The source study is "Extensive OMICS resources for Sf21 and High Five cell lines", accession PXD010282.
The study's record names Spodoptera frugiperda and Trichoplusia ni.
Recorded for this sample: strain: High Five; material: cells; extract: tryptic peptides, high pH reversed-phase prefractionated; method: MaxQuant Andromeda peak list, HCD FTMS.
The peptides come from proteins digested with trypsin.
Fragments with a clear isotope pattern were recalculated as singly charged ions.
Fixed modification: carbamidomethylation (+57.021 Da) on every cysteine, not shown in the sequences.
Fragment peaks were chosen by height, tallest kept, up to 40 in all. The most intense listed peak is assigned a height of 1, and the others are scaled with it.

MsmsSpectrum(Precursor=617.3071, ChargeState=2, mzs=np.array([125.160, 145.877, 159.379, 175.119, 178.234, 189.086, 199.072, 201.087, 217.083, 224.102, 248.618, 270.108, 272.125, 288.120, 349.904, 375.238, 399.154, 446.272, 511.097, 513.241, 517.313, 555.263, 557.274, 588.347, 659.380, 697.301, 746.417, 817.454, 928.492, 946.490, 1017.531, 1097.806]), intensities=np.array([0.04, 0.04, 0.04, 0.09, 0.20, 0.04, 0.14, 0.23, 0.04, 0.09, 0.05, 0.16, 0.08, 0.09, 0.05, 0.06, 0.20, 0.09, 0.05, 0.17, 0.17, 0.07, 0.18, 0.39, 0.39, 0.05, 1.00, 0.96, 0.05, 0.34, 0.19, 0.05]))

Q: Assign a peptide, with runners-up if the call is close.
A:
1) ESAEASAAAASLR, 0.99

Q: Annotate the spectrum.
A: {"175.119": "y1+", "189.086": "a2+", "199.072": "b2-H2O+", "201.087": "int(AE)", "217.083": "b2+", "270.108": "b3-H2O+", "272.125": "int(AEA)", "288.120": "b3+", "375.238": "y3+", "399.154": "b4-H2O+", "446.272": "y4+", "517.313": "y5+", "588.347": "y6+", "659.380": "y7+", "746.417": "y8+", "817.454": "y9+", "928.492": "y10-H2O+", "946.490": "y10+", "1017.531": "y11+"}

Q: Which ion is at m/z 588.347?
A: m/z 588.347 represents y6+, namely the last 6 residues (AAASLR), charge 1+.

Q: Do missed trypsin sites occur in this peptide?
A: Zero missed sites.

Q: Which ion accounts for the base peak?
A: The annotation at m/z 746.417 is y8+, which stands for the last 8 residues (SAAAASLR), charge 1+.

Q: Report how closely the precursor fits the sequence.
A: Theory gives m/z 617.3071; the error is then 0.0 ppm.